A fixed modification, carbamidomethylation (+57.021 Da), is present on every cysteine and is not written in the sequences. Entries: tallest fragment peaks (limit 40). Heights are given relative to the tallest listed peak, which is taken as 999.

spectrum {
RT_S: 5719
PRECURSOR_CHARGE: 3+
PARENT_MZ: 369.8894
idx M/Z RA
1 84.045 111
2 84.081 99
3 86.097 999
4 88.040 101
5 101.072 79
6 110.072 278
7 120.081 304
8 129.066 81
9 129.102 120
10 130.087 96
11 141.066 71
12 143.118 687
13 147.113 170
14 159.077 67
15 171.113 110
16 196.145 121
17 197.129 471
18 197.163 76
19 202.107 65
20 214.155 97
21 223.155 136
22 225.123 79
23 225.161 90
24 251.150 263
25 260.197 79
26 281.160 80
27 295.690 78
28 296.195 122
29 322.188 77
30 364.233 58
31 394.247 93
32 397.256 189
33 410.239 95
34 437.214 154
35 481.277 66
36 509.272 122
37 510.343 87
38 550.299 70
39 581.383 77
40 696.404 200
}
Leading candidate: QLGIN[+0.9840]ALHIK
Confidence: near certain
Mods: deamidation on N5 | Calculated monoisotopic mass: 1106.6448 Da | Error: +1.4 ppm | Explained intensity: 72% | Organism: Caenorhabditis elegans | Observed mass: 1106.646 Da
Ions assigned: y1 = 147.113 | y2 = 260.197 | y3 = 397.256 | y4 = 510.343 | y5 = 581.383 | y6 = 696.404 | b9++ = 481.277 | y1-H2O = 129.102 | y1-NH3 = 130.087 | b2-NH3 = 225.123 | b3-H2O = 281.160 | b4-H2O = 394.247 | b5-H2O = 509.272 | a1 = 101.072 | a2 = 214.155 | internal LG-CO = 143.118 | internal LG = 171.113 | internal LH-CO = 223.155 | internal LH = 251.150 | internal ALH = 322.188 | internal LHI = 364.233 | internal N[+0.9840]ALH = 437.214 | Q-NH3 immonium = 84.045 | K-NH3 immonium = 84.081 | L/I immonium = 86.097 | H immonium = 110.072

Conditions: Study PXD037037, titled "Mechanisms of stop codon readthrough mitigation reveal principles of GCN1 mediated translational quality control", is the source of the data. Species listed for the study: Caenorhabditis elegans and Homo sapiens. Proteolytic enzyme: trypsin. Recorded with HCD fragmentation (instrument: Q Exactive HF).